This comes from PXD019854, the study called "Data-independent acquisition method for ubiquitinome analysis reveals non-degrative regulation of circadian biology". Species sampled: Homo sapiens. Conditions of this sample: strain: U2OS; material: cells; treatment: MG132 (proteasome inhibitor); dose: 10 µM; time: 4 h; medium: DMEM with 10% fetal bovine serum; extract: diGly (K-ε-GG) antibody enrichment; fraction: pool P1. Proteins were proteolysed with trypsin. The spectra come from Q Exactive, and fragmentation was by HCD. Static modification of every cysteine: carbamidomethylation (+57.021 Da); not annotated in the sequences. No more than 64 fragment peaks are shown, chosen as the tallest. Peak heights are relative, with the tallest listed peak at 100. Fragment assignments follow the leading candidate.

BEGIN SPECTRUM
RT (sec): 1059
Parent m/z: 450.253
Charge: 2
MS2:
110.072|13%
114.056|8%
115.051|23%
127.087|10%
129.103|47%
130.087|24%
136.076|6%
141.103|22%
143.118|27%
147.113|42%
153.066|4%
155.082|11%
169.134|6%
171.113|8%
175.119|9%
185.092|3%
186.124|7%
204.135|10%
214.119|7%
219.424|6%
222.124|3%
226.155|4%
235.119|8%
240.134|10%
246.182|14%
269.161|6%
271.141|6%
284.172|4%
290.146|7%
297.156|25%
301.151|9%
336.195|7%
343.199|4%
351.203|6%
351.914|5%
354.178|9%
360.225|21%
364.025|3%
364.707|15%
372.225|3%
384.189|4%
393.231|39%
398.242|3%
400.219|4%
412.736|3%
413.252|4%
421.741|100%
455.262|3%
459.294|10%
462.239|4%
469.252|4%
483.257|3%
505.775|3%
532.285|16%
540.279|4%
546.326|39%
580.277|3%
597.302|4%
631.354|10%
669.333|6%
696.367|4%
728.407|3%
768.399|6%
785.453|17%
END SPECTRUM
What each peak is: 147.11 is y1 +K | 246.18 is y2 +V | 360.23 is y3 +N | 459.29 is y4 +V | 546.33 is y5 +S | 354.18 is b2 +[Gln->pyro-Glu]-QK[GG] | 540.28 is b4 +SV | 129.10 is y1-18 | 130.09 is y1-17 | 343.20 is y3-17 | 301.15 is internal-SVN | 400.22 is internal-SVNV
First choice: [Gln->pyro-Glu]-QK[GG]SVNVK (confident, 99%)
PTMs: cyclisation to pyroglutamate on the N-terminus and a diglycine remnant of ubiquitin on K2
Calculated monoisotopic mass: 898.4872 Da
Bond coverage: 5 of 6
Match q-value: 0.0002
Protein: Protein phosphatase 1 regulatory subunit 29 (ELFN2, Q5R3F8)
Protein's organism: Homo sapiens
Observed mass: 898.491 Da